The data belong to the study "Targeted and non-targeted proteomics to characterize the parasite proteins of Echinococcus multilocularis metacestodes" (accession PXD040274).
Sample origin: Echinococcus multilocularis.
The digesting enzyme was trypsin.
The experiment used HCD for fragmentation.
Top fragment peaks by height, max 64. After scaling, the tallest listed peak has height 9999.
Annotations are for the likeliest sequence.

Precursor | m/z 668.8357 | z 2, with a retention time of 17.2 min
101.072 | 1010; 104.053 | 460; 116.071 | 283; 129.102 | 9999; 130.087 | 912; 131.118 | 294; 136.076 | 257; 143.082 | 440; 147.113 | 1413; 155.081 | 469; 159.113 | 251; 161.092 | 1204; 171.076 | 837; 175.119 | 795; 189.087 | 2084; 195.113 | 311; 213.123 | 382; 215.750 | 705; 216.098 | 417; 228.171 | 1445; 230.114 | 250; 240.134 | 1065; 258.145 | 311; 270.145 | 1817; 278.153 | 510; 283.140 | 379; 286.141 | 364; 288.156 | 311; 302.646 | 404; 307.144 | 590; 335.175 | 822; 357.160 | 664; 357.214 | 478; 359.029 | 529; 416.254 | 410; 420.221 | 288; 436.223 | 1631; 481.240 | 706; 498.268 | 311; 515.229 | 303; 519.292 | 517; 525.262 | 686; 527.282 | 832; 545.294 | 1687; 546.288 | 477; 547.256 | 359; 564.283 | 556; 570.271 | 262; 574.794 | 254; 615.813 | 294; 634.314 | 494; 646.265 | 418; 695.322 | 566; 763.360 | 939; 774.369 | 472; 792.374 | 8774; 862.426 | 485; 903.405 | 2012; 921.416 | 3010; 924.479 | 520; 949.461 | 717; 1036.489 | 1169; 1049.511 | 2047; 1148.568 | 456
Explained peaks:
y1 +K 147.113
y2 +M 278.153
y3 +G 335.175
y4 +T 436.223
y5 +Q 564.283
y6 +M 695.322
y7 +P 792.374
y8 +E 921.416
y9 +K 1049.511
y9²⁺ 525.262
y10²⁺ +V 574.794
b2 +TS 189.087
b3 +V 288.156
b4 +K 416.254
b5 +E 545.294
y1-H2O 129.102
y1-NH3 130.087
y5-NH3 547.256
y7-H2O 774.369
y8-H2O 903.405
b2-H2O 171.076
b3-H2O 270.145
b5-H2O 527.282
a2 161.092
internal VK 228.171
internal QT 230.114
internal KE-H2O 240.134
internal KE 258.145
internal PMQ 357.160
internal VKE 357.214
internal PMQTG 515.229
internal PMQTGM 646.265
immonium Q 101.072
immonium M 104.053
Interpretation: TSVKEPMQTGMK (confidence 0.99)
Mods: none | Molecular formula: C55H97N15O19S2 | Theoretical neutral mass: 1335.6527 Da | Precursor mass error: +3.1 ppm | Protein's organism: Echinococcus multilocularis | Neutral mass: 1335.657 Da